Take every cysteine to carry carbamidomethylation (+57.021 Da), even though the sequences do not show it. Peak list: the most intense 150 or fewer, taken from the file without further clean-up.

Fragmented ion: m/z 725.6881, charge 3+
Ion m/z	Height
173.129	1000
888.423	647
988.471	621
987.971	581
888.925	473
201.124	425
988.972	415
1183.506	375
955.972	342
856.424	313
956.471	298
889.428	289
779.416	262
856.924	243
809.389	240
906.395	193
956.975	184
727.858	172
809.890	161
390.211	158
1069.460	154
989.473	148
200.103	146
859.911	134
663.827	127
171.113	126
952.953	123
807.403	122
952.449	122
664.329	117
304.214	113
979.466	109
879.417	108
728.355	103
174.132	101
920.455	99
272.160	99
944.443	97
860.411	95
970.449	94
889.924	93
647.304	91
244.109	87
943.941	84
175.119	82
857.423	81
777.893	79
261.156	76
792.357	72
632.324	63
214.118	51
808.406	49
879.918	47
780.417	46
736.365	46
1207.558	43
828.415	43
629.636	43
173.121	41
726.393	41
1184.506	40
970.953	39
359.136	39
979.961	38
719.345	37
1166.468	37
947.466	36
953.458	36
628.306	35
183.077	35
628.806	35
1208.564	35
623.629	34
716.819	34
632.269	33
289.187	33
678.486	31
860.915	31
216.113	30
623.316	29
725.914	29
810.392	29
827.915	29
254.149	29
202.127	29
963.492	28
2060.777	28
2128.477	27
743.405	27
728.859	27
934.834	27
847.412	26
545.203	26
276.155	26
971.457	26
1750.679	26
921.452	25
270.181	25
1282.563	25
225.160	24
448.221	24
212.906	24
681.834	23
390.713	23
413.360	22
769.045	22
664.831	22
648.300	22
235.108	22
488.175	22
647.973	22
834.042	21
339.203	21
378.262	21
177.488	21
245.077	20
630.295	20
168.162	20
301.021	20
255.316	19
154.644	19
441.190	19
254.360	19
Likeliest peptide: TVAQGTYQAITM(ox)N(deam)GREVYR 99%
PTMs: oxidation on M12 and deamidation on N13; Chemical formula: C92H147N27O32S; Calculated mass: 2174.0426 Da; Matched intensity: 75%; Backbone bonds with an ion: 10 of 18; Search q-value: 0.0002; Protein: Beta-ketoacyl-[acyl-carrier-protein] synthase III (fabH, P73951); Location: 209-227; Taxon: Synechocystis sp.; Observed mass: 2174.042 Da
Ion assignments:
171.113,internal VA
173.129,a2+
174.132,a2+ 13C
175.119,y1+
200.103,internal AQ
201.124,b2+
202.127,b2+ 13C
254.149,b3-H2O+
272.160,b3+
390.211,y6++
390.713,y6++ 13C
628.306,y10++
628.806,y10++ 13C
663.827,y11++
664.329,y11++ 13C
664.831,y11++ 13C2
719.345,y12-NH3++
727.858,y12++
728.355,y12++ 13C
728.859,y12++ 13C2
779.416,y6+
780.417,y6+ 13C
809.389,y13++
809.890,y13++ 13C
810.392,y13++ 13C2
827.915,y14-CH4SO++
828.415,y14-CH4SO++ 13C
856.424,y15-CH4SO++
856.924,y15-CH4SO++ 13C
857.423,y15-CH4SO++ 13C2
859.911,y14++
860.411,y14++ 13C
860.915,y14++ 13C2
879.417,y15-H2O++
879.918,y15-H2O++ 13C
888.423,y15++
888.925,y15++ 13C
889.428,y15++ 13C2
889.924,y15++ 13C3
920.455,b9+
921.452,b9+ 13C
943.941,y16-NH3++
944.443,y16-NH3++ 13C
952.449,y16++
952.953,y16++ 13C
953.458,y16++ 13C2
955.972,y17-CH4SO++
956.471,y17-CH4SO++ 13C
956.975,y17-CH4SO++ 13C2
979.466,y17-NH3++
979.961,y17-NH3++ 13C
987.971,y17++
988.471,y17++ 13C
988.972,y17++ 13C2
989.473,y17++ 13C3

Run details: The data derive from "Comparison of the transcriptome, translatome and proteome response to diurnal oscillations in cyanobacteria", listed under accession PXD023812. Organism(s): Synechocystis sp. PCC 6803 substr. GT-I. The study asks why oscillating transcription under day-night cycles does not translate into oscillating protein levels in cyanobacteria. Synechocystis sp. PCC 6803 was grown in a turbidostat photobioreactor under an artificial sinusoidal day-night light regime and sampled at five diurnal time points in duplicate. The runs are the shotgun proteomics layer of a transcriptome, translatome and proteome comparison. The sample: strain: PCC 6803 substrain GT-I; material: cells; medium: BG-11; setting: turbidostat photobioreactor, artificial day-night light regime, 7% CO2. The digestion used trypsin. MS/MS on Q Exactive HF, fragmentation by HCD.